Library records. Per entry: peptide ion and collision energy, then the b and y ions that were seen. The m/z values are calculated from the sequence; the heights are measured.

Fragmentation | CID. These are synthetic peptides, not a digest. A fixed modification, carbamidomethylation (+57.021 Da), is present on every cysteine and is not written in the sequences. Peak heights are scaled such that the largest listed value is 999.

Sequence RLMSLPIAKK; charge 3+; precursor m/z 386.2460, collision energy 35
    147.113|30 "y(1)"
    244.636|60 "b(4)²⁺"
    270.192|260 "b(2)"
    278.694|999 "y(5)²⁺"
    301.178|20 "b(5)²⁺"
    335.237|30 "y(6)²⁺"
    346.245|100 "y(3)"
    349.705|60 "b(6)²⁺"
    401.233|20 "b(3)"
    441.765|20 "b(8)²⁺"
    459.329|120 "y(4)"
    488.265|300 "b(4)"
    505.813|10 "b(9)²⁺"
    556.382|490 "y(5)"
    601.349|559 "b(5)"

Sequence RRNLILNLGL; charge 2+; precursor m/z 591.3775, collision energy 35
    189.123|42 "y(2)"
    302.207|62 "y(3)"
    313.210|146 "b(2)"
    327.214|62 "b(5)²⁺"
    383.756|187 "b(6)²⁺"
    416.250|42 "y(4)"
    427.252|166 "b(3)"
    440.777|999 "b(7)²⁺"
    497.319|312 "b(8)²⁺"
    513.327|42 "y(9)²⁺"
    525.830|603 "b(9)²⁺"
    529.334|62 "y(5)"
    540.336|62 "b(4)"
    653.421|62 "b(5)"
    755.503|21 "y(7)"
    766.505|62 "b(6)"
    880.548|62 "b(7)"
    1025.647|42 "y(9)"

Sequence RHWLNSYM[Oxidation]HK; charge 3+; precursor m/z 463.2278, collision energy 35
    147.113|160 "y(1)"
    216.107|280 "y(3)²⁺"
    240.627|360 "b(3)²⁺"
    294.167|360 "b(2)"
    297.169|440 "b(4)²⁺"
    341.155|160 "y(5)²⁺"
    354.190|519 "b(5)²⁺"
    397.706|400 "b(6)²⁺"
    431.207|280 "y(3)"
    454.718|999 "y(7)²⁺"
    479.238|80 "b(7)²⁺"
    480.247|519 "b(3)"
    547.758|240 "y(8)²⁺"
    552.756|80 "b(8)²⁺"
    593.331|320 "b(4)"
    594.270|280 "y(4)"
    616.287|80 "y(9)²⁺"
    621.285|200 "b(9)²⁺"
    681.302|360 "y(5)"
    707.374|80 "b(5)"
    794.406|80 "b(6)"
    795.345|480 "y(6)"

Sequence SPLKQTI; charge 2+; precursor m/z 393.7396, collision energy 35
    132.102|281 "y(1)"
    185.092|343 "b(2)"
    213.639|62 "b(4)²⁺"
    233.150|219 "y(2)"
    298.176|156 "b(3)"
    301.697|219 "y(5)²⁺"
    328.192|593 "b(6)²⁺"
    350.224|937 "y(6)²⁺"
    361.208|250 "y(3)"
    426.271|94 "b(4)"
    489.303|343 "y(4)"
    554.330|187 "b(5)"
    602.387|749 "y(5)"
    655.377|999 "b(6)"
    699.440|31 "y(6)"

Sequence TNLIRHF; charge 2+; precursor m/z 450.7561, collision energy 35
    166.086|100 "y(1)"
    216.098|410 "b(2)"
    303.145|120 "y(2)"
    329.182|170 "b(3)"
    343.211|100 "y(5)²⁺"
    368.217|470 "b(6)²⁺"
    400.232|160 "y(6)²⁺"
    442.266|999 "b(4)"
    459.246|190 "y(3)"
    572.330|480 "y(4)"
    598.367|90 "b(5)"
    685.414|430 "y(5)"
    735.426|190 "b(6)"
    799.457|10 "y(6)"

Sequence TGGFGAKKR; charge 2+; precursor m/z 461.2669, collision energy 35
    159.076|110 "b(2)"
    175.119|330 "y(1)"
    216.098|180 "b(3)"
    251.677|10 "y(4)²⁺"
    280.187|60 "y(5)²⁺"
    303.214|170 "y(2)"
    310.164|10 "b(7)²⁺"
    353.722|719 "y(6)²⁺"
    363.166|50 "b(4)"
    374.211|80 "b(8)²⁺"
    382.232|999 "y(7)²⁺"
    410.743|679 "y(8)²⁺"
    420.188|40 "b(5)"
    431.309|310 "y(3)"
    491.225|60 "b(6)"
    502.346|160 "y(4)"
    559.367|729 "y(5)"
    619.320|70 "b(7)"
    706.436|100 "y(6)"
    747.415|260 "b(8)"
    763.457|120 "y(7)"
    820.479|40 "y(8)"

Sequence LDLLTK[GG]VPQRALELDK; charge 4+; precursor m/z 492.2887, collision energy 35
    229.118|20 "b(2)"
    342.202|100 "b(3)"
    357.205|110 "y(9)³⁺"
    390.228|10 "y(10)³⁺"
    399.740|10 "b(6)²⁺"
    426.922|40 "b(10)³⁺"
    449.274|60 "b(7)²⁺"
    455.286|20 "b(4)"
    470.940|40 "y(11)³⁺"
    504.623|70 "y(12)³⁺"
    535.304|999 "y(9)²⁺"
    542.318|60 "y(13)³⁺"
    556.334|40 "b(5)"
    580.012|140 "y(14)³⁺"
    584.838|50 "y(10)²⁺"
    618.355|60 "y(15)³⁺"
    756.431|10 "y(12)²⁺"
    798.472|20 "b(6)"
    897.540|10 "b(7)"

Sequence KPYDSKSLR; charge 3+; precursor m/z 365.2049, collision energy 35
    288.203|10 "y(2)"
    295.685|999 "y(5)²⁺"
    296.142|210 "b(5)²⁺"
    353.198|30 "y(6)²⁺"
    375.235|70 "y(3)"
    483.256|260 "y(8)²⁺"
    504.245|340 "b(4)"

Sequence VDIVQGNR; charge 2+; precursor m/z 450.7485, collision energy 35
    175.119|116 "y(1)"
    215.103|188 "b(2)"
    287.159|14 "y(5)²⁺"
    289.162|43 "y(2)"
    328.187|463 "b(3)"
    343.701|261 "y(6)²⁺"
    346.183|652 "y(3)"
    401.214|203 "y(7)²⁺"
    427.255|391 "b(4)"
    474.242|999 "y(4)"
    555.314|217 "b(5)"
    573.310|782 "y(5)"
    612.335|29 "b(6)"
    686.394|420 "y(6)"
    726.378|29 "b(7)"
    801.421|87 "y(7)"

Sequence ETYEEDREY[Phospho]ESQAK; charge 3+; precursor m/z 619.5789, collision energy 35
    218.150|30 "y(2)"
    231.098|10 "b(2)"
    346.208|20 "y(3)"
    403.160|110 "y(6)²⁺"
    433.241|150 "y(4)"
    467.681|150 "y(7)²⁺"
    526.712|30 "b(8)²⁺"
    545.732|120 "y(8)²⁺"
    562.283|310 "y(5)"
    603.245|410 "y(9)²⁺"
    667.767|999 "y(10)²⁺"
    732.288|250 "y(11)²⁺"
    805.313|210 "y(6)"
    813.820|170 "y(12)²⁺"
    820.293|20 "b(12)²⁺"
    864.343|10 "y(13)²⁺"
    934.355|20 "y(7)"

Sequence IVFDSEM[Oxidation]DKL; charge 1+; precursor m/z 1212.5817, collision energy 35
    360.228|20 "b(3)"
    375.224|30 "y(3)"
    475.255|90 "b(4)"
    522.259|310 "y(4)"
    562.287|100 "b(5)"
    651.302|150 "y(5)"
    691.330|380 "b(6)"
    738.334|999 "y(6)"
    838.365|230 "b(7)"
    853.361|210 "y(7)"
    953.392|869 "b(8)"
    1000.429|629 "y(8)"
    1081.487|619 "b(9)"
    1099.498|280 "y(9)"

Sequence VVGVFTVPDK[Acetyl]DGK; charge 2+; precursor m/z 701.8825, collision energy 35
    199.144|10 "b(2)"
    204.134|20 "y(2)"
    256.166|90 "b(3)"
    319.161|40 "y(3)"
    355.234|180 "b(4)"
    489.267|260 "y(4)"
    502.302|150 "b(5)"
    524.769|30 "y(9)²⁺"
    574.303|20 "y(10)²⁺"
    600.319|20 "b(11)²⁺"
    602.814|30 "y(11)²⁺"
    603.350|250 "b(6)"
    604.294|80 "y(5)"
    652.348|40 "y(12)²⁺"
    799.471|10 "b(8)"
    800.415|280 "y(7)"
    901.463|500 "y(8)"
    914.498|20 "b(9)"
    1048.531|999 "y(9)"
    1084.604|30 "b(10)"
    1147.599|30 "y(10)"
    1199.631|30 "b(11)"
    1204.621|180 "y(11)"
    1256.652|10 "b(12)"

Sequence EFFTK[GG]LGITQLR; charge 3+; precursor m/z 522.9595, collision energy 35
    175.119|100 "y(1)"
    208.634|20 "y(3)²⁺"
    259.158|250 "y(4)²⁺"
    277.118|60 "b(2)"
    288.203|460 "y(2)"
    315.700|130 "y(5)²⁺"
    344.211|150 "y(6)²⁺"
    384.190|20 "b(5)²⁺"
    400.753|260 "y(7)²⁺"
    416.262|529 "y(3)"
    424.187|60 "b(3)"
    440.732|70 "b(6)²⁺"
    469.243|100 "b(7)²⁺"
    517.309|999 "y(4)"
    572.346|210 "y(9)²⁺"
    576.308|140 "b(9)²⁺"
    630.393|410 "y(5)"
    640.338|140 "b(10)²⁺"
    645.880|450 "y(10)²⁺"
    687.415|979 "y(6)"
    696.880|80 "b(11)²⁺"
    719.414|40 "y(11)²⁺"
    767.372|60 "b(5)"
    800.499|80 "y(7)"
    880.456|40 "b(6)"
    937.478|30 "b(7)"

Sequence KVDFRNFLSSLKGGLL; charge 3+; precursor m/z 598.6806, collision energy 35
    228.171|50 "b(2)"
    244.166|20 "y(5)²⁺"
    245.186|20 "y(2)"
    343.198|80 "b(3)"
    344.224|10 "y(7)²⁺"
    359.229|20 "y(4)"
    380.709|20 "b(6)²⁺"
    387.740|10 "y(8)²⁺"
    444.282|20 "y(9)²⁺"
    454.243|50 "b(7)²⁺"
    487.324|120 "y(5)"
    490.266|20 "b(4)"
    510.785|180 "b(8)²⁺"
    517.816|40 "y(10)²⁺"
    554.301|100 "b(9)²⁺"
    574.837|60 "y(11)²⁺"
    646.367|50 "b(5)"
    652.888|50 "y(12)²⁺"
    654.359|210 "b(11)²⁺"
    687.440|160 "y(7)"
    718.406|180 "b(12)²⁺"
    726.422|989 "y(13)²⁺"
    746.917|50 "b(13)²⁺"
    760.410|40 "b(6)"
    774.472|559 "y(8)"
    775.428|270 "b(14)²⁺"
    783.936|909 "y(14)²⁺"
    831.970|330 "b(15)²⁺"
    833.470|999 "y(15)²⁺"
    887.556|70 "y(9)"
    907.478|20 "b(7)"
    1020.562|20 "b(8)"
    1034.625|10 "y(10)"
    1307.711|20 "b(11)"